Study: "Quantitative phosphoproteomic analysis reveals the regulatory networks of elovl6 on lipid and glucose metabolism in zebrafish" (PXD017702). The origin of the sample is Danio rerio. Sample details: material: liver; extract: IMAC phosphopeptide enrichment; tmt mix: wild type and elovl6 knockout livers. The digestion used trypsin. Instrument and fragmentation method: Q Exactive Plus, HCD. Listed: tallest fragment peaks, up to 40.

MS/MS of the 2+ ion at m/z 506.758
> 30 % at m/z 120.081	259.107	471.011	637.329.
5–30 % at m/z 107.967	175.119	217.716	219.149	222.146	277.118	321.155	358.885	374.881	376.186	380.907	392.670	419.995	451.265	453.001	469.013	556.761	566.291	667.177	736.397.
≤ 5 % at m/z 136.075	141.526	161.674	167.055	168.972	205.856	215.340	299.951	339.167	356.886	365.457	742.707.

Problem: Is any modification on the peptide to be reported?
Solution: The answer is yes: acetylation on the N-terminus.

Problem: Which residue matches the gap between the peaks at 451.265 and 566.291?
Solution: Here the gap is 115.026, a match for aspartate (D) with its residue mass of 115.027.

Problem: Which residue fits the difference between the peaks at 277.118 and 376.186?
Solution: Difference 99.068, in line with valine (V) (residue mass 99.068).

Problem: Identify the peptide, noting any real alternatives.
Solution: [+42.0106]-SFVADLYR
Match confidence: 99%
Other contenders: none in contention

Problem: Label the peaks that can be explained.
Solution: 175.119 = y1; 451.265 = y3; 566.291 = y4; 637.329 = y5; 736.397 = y6; 277.118 = b2; 376.186 = b3; 321.155 = y2-NH3; 259.107 = b2-H2O; 120.081 = imm F; 136.075 = imm Y

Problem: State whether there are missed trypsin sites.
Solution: None were missed.

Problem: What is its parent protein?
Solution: UTP--glucose-1-phosphate uridylyltransferase (ugp2a, B8JMZ1), residues 2 to 9.